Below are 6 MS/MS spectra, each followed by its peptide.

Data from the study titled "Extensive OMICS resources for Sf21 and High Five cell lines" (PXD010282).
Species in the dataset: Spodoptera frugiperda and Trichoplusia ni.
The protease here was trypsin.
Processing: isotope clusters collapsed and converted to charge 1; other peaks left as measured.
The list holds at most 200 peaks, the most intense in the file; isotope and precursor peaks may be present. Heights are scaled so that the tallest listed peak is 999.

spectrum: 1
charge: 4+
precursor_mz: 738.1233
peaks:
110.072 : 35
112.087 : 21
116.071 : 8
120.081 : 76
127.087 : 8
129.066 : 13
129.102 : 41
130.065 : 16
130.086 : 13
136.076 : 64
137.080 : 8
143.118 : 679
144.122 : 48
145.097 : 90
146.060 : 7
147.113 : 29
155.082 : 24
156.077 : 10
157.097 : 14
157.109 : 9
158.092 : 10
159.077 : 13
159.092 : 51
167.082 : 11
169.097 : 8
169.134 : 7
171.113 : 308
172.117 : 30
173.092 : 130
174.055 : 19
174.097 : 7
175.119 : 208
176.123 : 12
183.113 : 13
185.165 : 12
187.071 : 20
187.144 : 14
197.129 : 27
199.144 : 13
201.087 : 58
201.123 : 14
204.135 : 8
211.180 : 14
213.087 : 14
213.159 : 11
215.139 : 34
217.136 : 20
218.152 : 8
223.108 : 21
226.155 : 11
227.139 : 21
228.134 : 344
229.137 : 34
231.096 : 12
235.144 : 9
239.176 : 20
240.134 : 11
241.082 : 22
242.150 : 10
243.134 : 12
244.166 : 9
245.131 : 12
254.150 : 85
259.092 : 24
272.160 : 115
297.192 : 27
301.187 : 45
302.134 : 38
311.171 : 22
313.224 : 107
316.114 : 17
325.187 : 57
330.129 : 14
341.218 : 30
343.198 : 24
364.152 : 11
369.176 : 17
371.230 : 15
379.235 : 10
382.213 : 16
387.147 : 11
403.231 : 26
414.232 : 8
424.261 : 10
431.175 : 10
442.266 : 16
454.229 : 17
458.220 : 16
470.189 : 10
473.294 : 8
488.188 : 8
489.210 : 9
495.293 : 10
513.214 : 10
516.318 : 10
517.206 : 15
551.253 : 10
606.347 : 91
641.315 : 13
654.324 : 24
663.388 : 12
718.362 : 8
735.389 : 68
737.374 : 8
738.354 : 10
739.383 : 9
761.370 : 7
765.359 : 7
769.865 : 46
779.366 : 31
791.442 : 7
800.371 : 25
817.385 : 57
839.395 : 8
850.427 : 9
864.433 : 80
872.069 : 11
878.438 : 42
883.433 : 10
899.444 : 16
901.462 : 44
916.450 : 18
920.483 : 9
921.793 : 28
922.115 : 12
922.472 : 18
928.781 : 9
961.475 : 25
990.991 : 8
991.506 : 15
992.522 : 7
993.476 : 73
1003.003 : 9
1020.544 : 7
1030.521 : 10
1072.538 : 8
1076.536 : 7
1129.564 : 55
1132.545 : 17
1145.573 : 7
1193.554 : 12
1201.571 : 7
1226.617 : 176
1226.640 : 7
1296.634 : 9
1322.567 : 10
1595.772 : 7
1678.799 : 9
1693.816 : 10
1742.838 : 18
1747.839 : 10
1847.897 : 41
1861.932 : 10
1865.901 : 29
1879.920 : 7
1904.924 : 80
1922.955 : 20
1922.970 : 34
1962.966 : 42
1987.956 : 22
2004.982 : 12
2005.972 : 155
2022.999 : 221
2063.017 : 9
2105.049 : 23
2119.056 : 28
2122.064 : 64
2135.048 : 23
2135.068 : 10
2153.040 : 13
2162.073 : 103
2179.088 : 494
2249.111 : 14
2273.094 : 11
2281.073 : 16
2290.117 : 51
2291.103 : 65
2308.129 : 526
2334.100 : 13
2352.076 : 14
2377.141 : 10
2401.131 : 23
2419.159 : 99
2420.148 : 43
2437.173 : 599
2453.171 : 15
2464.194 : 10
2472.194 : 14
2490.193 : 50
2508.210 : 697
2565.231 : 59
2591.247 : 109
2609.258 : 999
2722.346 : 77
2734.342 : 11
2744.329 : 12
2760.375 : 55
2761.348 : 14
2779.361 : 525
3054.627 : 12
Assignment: AVGLTAEEGVTGGLRPFTAEEEEQFRR [0.99]
Interpreted peaks:
175.119	y1 +R
606.347	y4 +QFR
735.389	y5 +E
864.433	y6 +E
993.476	y7 +E
1193.554	y9 +AE
769.865	y12++ +PFT
961.475	y16++
2022.999	y17 +T
2122.064	y18 +V
2179.088	y19 +G
2308.129	y20 +E
2437.173	y21 +E
2508.210	y22 +A
2609.258	y23 +T
2722.346	y24 +L
2779.361	y25 +G
171.113	b2 +AV
228.134	b3 +G
341.218	b4 +L
442.266	b5 +T
2472.194	b24
157.109	y1-H2O
158.092	y1-NH3
718.362	y5-NH3
839.395	y13-NH3++
1847.897	y15-NH3
1904.924	y16-NH3
2004.982	y17-H2O
2005.972	y17-NH3
1003.003	y17-H2O++
2105.049	y18-NH3
2162.073	y19-NH3
2290.117	y20-H2O
1145.573	y20-H2O++
2419.159	y21-H2O
2490.193	y22-H2O
2591.247	y23-H2O
495.293	b6-H2O
143.118	a2
313.224	a4
129.102	VG-CO internal
145.097	TA-CO internal
155.082	TA-H2O internal
157.097	VG internal
159.077	TG internal
173.092	TA internal
183.113	VT-H2O internal
187.071	EG internal
187.144	LT-CO internal
197.129	LT-H2O internal
201.087	AE internal
201.123	VT internal
215.139	LT internal
231.096	EE-CO internal
241.082	EE-H2O internal
254.150	GLT-H2O internal
259.092	EE internal
272.160	GLT internal
302.134	TAE internal
316.114	EEG internal
330.129	AEE internal
343.198	GLTA internal
371.230	VGLT internal
431.175	TAEE internal
112.087	imm R-NH3
120.081	imm F
144.122	a2 isotope
172.117	b2 isotope
174.097	TA internal isotope
176.123	y1 isotope
229.137	b3 isotope
2291.103	y20-H2O isotope
2420.148	y21-H2O isotope

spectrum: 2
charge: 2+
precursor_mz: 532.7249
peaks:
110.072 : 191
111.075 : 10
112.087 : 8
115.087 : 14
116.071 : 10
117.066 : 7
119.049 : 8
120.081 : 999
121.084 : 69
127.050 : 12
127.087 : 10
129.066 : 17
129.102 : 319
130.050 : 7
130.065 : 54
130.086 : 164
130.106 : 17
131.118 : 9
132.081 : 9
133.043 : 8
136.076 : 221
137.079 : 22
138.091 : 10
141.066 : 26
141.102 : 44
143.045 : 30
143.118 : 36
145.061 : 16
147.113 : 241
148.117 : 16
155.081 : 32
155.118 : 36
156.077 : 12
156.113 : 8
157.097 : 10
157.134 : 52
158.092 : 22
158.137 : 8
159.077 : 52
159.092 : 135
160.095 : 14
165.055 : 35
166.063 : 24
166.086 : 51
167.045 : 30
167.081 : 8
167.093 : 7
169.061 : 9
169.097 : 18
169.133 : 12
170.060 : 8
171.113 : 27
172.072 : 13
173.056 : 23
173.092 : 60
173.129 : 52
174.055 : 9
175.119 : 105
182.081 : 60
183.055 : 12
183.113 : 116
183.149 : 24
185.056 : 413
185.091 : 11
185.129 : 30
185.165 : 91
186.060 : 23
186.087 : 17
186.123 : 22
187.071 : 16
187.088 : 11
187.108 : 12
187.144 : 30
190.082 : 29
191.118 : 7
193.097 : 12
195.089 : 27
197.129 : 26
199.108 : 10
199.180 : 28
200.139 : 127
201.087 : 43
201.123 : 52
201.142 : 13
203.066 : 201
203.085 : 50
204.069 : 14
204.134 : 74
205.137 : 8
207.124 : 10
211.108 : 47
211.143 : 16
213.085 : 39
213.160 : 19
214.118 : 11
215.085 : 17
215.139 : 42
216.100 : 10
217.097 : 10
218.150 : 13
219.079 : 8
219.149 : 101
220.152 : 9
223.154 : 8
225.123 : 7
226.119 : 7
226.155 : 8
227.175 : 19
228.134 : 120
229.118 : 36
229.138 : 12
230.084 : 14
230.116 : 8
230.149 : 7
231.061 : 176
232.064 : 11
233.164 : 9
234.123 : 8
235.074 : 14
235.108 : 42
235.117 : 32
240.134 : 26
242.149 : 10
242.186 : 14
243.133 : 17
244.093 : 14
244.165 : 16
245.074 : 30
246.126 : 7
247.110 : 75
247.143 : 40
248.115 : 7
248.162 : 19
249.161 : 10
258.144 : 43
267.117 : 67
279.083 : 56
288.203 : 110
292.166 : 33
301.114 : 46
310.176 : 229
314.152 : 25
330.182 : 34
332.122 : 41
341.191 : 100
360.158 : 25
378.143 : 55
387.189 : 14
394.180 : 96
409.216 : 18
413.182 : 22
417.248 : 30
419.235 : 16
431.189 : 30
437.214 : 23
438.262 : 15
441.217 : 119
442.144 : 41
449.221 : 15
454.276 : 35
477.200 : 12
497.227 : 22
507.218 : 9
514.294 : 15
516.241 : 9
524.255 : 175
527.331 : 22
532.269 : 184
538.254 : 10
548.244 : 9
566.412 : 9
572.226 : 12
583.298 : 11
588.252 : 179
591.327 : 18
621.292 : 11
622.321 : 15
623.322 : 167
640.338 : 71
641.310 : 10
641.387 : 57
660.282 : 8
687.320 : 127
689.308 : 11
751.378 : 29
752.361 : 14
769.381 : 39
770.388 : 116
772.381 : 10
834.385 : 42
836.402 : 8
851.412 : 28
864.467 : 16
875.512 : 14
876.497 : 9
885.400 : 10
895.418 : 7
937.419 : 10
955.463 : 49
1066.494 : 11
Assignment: DDFVM[Oxidation]MYK [0.95]
Interpreted peaks:
147.113	y1 +K
310.176	y2 +Y
441.217	y3 +M
588.252	y4 +M[Oxidation]
687.320	y5 +V
834.385	y6 +F
231.061	b2 +DD
477.200	b4 +FV
129.102	y1-H2O
130.086	y1-NH3
292.166	y2-H2O
524.255	y4-CH4SO
623.322	y5-CH4SO
770.388	y6-CH4SO
203.066	a2
394.180	FVM[Oxidation] internal
442.144	M[Oxidation]MY internal
120.081	imm F
136.076	imm Y
121.084	imm F isotope
137.079	imm Y isotope
148.117	y1 isotope
204.069	a2 isotope
232.064	b2 isotope

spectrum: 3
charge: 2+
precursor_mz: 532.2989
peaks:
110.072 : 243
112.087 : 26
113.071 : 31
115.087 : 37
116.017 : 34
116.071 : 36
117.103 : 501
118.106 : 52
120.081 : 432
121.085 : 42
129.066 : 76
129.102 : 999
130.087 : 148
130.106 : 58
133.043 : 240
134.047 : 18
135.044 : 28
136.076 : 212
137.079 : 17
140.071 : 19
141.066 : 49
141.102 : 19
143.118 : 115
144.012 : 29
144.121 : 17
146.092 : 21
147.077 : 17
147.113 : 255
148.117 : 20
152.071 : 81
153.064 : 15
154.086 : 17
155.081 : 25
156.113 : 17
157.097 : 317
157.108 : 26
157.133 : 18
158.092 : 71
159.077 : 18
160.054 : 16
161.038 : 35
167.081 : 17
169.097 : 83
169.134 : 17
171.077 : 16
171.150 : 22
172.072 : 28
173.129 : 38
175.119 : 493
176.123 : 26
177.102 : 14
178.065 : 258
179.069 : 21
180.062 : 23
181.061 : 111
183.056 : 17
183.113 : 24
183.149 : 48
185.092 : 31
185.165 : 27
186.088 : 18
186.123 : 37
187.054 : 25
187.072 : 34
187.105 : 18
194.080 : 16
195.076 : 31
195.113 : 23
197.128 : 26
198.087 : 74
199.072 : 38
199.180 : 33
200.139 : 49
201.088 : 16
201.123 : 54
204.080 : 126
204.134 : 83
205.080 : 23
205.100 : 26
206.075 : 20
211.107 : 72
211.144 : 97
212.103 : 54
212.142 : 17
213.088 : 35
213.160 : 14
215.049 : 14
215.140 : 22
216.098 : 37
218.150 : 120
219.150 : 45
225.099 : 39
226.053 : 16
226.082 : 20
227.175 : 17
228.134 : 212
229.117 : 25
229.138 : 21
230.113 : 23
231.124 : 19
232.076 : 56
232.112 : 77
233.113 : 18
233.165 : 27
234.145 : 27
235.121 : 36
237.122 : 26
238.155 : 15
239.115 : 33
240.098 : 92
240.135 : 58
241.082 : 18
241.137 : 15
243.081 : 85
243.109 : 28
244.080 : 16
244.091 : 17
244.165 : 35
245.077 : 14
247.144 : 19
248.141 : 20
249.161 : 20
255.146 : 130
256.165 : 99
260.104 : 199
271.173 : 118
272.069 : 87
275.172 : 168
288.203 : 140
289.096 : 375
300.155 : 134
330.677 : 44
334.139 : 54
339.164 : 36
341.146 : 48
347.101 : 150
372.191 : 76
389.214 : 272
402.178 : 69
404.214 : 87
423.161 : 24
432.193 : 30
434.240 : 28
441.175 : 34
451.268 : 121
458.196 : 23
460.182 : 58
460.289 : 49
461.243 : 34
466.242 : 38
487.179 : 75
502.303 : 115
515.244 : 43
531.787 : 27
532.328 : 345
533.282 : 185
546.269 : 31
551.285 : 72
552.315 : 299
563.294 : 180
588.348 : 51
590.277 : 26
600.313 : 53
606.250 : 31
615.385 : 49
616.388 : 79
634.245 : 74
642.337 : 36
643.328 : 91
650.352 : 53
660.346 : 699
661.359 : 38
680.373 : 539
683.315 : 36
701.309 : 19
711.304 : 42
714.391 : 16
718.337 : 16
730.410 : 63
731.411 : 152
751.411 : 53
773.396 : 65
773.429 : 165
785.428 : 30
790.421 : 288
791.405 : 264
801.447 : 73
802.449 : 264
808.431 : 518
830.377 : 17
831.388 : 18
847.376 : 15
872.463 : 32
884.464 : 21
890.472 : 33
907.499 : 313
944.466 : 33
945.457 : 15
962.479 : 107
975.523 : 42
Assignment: GVVQQTYLR [0.99]
Interpreted peaks:
175.119	y1 +R
288.203	y2 +L
451.268	y3 +Y
552.315	y4 +T
680.373	y5 +Q
808.431	y6 +Q
907.499	y7 +V
157.097	b2 +GV
256.165	b3 +V
157.108	y1-H2O
158.092	y1-NH3
271.173	y2-NH3
434.240	y3-NH3
790.421	y6-H2O
791.405	y6-NH3
890.472	y7-NH3
238.155	b3-H2O
129.102	a2
112.087	imm R-NH3
136.076	imm Y
130.106	a2 isotope
137.079	imm Y isotope
176.123	y1 isotope

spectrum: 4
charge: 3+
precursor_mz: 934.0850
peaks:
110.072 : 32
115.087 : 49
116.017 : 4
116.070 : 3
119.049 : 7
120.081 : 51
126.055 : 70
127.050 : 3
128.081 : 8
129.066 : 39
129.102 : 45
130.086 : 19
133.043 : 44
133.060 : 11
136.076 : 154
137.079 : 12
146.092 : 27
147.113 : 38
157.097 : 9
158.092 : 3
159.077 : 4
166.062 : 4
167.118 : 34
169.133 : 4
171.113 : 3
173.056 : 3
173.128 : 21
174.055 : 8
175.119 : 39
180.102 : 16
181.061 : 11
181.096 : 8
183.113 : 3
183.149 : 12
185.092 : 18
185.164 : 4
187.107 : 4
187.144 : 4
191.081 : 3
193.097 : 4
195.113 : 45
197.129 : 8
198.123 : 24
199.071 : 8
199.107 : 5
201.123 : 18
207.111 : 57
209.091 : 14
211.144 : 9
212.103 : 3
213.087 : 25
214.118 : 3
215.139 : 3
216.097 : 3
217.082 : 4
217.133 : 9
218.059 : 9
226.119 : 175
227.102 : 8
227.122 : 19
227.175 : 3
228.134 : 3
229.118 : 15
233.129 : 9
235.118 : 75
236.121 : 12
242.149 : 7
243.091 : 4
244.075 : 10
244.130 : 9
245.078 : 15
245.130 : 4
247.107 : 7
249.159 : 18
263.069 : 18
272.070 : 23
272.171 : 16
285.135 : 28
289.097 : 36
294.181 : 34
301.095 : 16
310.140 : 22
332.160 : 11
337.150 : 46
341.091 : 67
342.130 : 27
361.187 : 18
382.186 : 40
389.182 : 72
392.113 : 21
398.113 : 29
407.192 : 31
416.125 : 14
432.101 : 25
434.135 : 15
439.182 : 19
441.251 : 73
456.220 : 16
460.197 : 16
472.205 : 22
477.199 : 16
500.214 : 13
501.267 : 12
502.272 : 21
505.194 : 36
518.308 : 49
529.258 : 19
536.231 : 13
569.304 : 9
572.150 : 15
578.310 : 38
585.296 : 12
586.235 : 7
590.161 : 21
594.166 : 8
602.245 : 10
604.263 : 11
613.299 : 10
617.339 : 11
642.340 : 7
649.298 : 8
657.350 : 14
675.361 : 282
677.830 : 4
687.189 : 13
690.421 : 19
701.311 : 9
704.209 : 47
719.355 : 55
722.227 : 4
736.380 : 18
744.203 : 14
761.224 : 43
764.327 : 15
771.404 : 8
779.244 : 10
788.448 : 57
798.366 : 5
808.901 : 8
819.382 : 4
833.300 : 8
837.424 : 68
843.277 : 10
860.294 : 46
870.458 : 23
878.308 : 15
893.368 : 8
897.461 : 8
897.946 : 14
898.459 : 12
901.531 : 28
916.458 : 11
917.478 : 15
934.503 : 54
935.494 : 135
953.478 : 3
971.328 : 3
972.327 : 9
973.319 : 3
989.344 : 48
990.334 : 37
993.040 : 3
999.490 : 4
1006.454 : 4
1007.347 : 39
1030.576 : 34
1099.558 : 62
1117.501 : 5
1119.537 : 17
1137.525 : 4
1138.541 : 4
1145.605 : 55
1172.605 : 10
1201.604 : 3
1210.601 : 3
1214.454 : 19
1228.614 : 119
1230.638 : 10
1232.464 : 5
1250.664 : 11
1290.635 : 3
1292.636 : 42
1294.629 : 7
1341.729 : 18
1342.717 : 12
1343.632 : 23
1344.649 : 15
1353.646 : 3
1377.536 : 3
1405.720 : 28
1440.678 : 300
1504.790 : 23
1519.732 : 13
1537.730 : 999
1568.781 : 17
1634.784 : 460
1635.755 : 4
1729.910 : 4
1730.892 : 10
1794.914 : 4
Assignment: QC[Carbamidomethyl]C[Carbamidomethyl]GTDGVEPQYIM[Oxidation]DEILPHFFK [0.99]
Interpreted peaks:
147.113	y1 +K
294.181	y2 +F
441.251	y3 +F
578.310	y4 +H
675.361	y5 +P
788.448	y6 +L
901.531	y7 +I
1030.576	y8 +E
1145.605	y9 +D
1292.636	y10 +M[Oxidation]
1405.720	y11 +I
1568.781	y12 +Y
289.097	b2 +QC[Carbamidomethyl]
722.227	b6
779.244	b7 +G
878.308	b8 +V
1007.347	b9 +E
1232.464	b11 +PQ
129.102	y1-H2O
130.086	y1-NH3
1341.729	y11-CH4SO
1504.790	y12-CH4SO
272.070	b2-NH3
432.101	b3-NH3
704.209	b6-H2O
989.344	b9-H2O
990.334	b9-NH3
1214.454	b11-H2O
382.186	PHF internal
389.182	PQY internal
392.113	M[Oxidation]DE internal
434.135	C[Carbamidomethyl]GTD internal
505.194	IM[Oxidation]DE internal
529.258	PHFF internal
649.298	PQYIM[Oxidation] internal
764.327	PQYIM[Oxidation]D internal
110.072	imm H
120.081	imm F
133.043	imm C(cam)
136.076	imm Y
137.079	imm Y isotope

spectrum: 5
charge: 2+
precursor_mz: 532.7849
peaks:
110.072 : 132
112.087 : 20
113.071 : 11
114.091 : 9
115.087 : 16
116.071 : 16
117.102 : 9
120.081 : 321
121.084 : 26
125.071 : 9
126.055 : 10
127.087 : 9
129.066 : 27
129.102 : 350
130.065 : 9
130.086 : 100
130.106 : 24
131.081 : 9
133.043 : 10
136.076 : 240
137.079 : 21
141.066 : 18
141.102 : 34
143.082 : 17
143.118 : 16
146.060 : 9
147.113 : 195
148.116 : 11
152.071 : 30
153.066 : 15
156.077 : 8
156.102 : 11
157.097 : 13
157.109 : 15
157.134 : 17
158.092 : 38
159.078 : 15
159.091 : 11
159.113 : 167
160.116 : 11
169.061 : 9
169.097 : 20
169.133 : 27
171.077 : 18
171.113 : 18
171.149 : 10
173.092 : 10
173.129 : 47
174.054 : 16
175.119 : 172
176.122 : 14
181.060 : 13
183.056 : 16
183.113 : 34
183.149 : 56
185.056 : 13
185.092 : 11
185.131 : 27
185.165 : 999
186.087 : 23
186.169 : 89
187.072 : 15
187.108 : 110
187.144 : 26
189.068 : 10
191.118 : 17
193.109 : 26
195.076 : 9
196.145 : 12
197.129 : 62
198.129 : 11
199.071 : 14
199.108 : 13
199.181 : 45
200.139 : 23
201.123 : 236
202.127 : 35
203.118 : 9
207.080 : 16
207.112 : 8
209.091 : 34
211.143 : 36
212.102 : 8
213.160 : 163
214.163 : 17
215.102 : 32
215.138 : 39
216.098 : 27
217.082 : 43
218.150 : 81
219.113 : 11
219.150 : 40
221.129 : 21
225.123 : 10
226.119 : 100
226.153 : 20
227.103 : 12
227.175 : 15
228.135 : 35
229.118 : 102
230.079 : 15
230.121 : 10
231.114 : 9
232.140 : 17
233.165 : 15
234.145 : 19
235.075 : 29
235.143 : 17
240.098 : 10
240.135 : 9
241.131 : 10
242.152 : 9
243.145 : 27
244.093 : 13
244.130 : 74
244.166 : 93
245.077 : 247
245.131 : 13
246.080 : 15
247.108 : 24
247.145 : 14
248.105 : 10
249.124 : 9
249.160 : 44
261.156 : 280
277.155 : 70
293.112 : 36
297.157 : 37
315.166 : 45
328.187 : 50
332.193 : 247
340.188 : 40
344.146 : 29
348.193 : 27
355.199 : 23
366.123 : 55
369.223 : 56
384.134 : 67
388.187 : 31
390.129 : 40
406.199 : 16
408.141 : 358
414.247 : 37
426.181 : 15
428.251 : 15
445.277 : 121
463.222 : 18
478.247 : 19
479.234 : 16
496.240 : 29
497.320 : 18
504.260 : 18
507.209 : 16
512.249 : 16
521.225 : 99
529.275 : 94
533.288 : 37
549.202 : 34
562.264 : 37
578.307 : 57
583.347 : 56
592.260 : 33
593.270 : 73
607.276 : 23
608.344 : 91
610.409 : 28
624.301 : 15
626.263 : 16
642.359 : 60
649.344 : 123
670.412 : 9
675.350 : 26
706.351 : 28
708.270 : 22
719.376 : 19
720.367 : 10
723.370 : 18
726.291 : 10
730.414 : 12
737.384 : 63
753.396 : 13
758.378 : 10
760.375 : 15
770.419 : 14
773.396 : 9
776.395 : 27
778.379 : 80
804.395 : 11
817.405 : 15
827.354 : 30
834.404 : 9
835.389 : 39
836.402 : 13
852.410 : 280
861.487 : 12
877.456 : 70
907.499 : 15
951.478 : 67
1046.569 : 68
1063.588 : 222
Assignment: LVDEYLANK [0.99]
Interpreted peaks:
147.113	y1 +K
261.156	y2 +N
332.193	y3 +A
445.277	y4 +L
608.344	y5 +Y
737.384	y6 +E
852.410	y7 +D
951.478	y8 +V
213.160	b2 +LV
328.187	b3 +D
129.102	y1-H2O
130.086	y1-NH3
243.145	y2-H2O
244.130	y2-NH3
315.166	y3-NH3
428.251	y4-NH3
719.376	y6-H2O
834.404	y7-H2O
835.389	y7-NH3
185.165	a2
344.146	VDE internal
348.193	YLA internal
388.187	EYL-H2O internal
390.129	DEY-H2O internal
406.199	EYL internal
408.141	DEY internal
507.209	VDEY internal
521.225	DEYL internal
136.076	imm Y
130.106	y1-H2O isotope
137.079	imm Y isotope
148.116	y1 isotope
186.169	a2 isotope
214.163	b2 isotope
245.131	y2-NH3 isotope

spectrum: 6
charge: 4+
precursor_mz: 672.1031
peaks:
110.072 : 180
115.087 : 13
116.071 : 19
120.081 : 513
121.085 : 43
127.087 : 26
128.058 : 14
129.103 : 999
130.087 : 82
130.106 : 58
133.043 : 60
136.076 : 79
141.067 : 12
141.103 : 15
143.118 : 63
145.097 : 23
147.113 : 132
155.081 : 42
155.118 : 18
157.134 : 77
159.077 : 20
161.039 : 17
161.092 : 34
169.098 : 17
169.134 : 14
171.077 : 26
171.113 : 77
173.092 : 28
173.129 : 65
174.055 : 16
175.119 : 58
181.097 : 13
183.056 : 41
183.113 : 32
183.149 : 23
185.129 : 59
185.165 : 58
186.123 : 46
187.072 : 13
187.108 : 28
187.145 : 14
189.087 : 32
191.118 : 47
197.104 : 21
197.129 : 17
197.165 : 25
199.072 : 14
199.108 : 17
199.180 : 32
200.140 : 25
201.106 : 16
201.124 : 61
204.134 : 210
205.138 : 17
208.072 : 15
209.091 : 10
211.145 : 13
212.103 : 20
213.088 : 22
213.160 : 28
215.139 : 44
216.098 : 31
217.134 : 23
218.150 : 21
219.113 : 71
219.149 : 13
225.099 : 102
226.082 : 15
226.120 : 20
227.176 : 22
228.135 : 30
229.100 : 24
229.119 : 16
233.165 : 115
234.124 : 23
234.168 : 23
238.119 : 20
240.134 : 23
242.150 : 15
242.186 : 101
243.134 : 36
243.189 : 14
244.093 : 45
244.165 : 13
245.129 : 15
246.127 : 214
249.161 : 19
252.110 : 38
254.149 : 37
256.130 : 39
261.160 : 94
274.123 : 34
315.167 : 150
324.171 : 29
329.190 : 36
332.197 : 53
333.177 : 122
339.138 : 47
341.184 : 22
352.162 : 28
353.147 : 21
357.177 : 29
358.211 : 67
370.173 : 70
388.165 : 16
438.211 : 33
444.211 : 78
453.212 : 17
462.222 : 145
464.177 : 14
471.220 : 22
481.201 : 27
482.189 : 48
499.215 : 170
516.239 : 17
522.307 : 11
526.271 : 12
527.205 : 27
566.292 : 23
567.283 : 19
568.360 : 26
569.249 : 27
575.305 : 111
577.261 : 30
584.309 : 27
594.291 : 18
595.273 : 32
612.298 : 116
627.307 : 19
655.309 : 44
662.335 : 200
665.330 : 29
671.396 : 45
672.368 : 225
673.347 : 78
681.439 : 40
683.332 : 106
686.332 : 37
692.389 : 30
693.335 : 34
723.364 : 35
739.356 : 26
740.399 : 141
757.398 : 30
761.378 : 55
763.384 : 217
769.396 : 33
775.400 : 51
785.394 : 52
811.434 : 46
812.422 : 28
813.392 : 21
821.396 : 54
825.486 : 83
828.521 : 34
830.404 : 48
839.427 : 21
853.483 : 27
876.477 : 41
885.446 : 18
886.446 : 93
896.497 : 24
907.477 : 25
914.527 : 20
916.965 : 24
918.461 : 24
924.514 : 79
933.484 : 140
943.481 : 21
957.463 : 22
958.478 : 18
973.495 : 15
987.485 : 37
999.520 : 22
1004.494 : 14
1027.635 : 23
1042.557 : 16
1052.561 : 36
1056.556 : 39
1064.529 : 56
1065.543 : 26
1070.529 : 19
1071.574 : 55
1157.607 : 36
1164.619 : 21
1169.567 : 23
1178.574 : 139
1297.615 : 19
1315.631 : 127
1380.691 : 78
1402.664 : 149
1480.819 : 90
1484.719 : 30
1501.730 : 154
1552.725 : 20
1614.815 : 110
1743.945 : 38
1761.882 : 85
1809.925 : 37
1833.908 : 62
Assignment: IKPGTNELAFIVSHNMGLTSLEEGK [0.99]
Interpreted peaks:
147.113	y1 +K
204.134	y2 +G
333.177	y3 +E
462.222	y4 +E
575.305	y5 +L
662.335	y6 +S
763.384	y7 +T
933.484	y9 +GL
1064.529	y10 +M
1178.574	y11 +N
1315.631	y12 +H
1402.664	y13 +S
1501.730	y14 +V
1614.815	y15 +I
1761.882	y16 +F
916.965	y17++ +A
242.186	b2 +IK
249.161	b5++ +PGT
740.399	b7 +NE
853.483	b8 +L
924.514	b9 +A
1071.574	b10 +F
811.434	b15++
1809.925	b17 +MG
129.103	y1-H2O
130.087	y1-NH3
186.123	y2-H2O
187.108	y2-NH3
315.167	y3-H2O
444.211	y4-H2O
1297.615	y12-H2O
723.364	b7-NH3
825.486	a8
127.087	PG-CO internal
141.067	GT-H2O internal
143.118	GL-CO internal
155.081	PG internal
157.134	LA-CO internal
159.077	GT internal
161.092	TS-CO internal
171.077	TS-H2O internal
171.113	GL internal
173.129	SL-CO internal
183.113	SL-H2O internal
185.129	LA internal
185.165	IV-CO internal
187.072	EG internal
187.145	LT-CO internal
189.087	TS internal
191.118	AF-CO internal
197.104	SH-CO internal
197.129	LT-H2O internal
201.124	SL internal
213.160	IV internal
215.139	LT internal
216.098	TN internal
219.113	AF internal
225.099	SH internal
226.082	NE-H2O internal
233.165	FI-CO internal
238.119	PGT-H2O internal
243.134	EL internal
244.093	NE internal
252.110	HN internal
256.130	PGT internal
261.160	FI internal
332.197	LAF internal
357.177	NEL internal
370.173	PGTN internal
438.211	VSHN internal
499.215	PGTNE internal
612.298	PGTNEL internal
110.072	imm H
120.081	imm F
121.085	imm F isotope
130.106	y1-H2O isotope
205.138	y2 isotope
234.168	FI-CO internal isotope
243.189	b2 isotope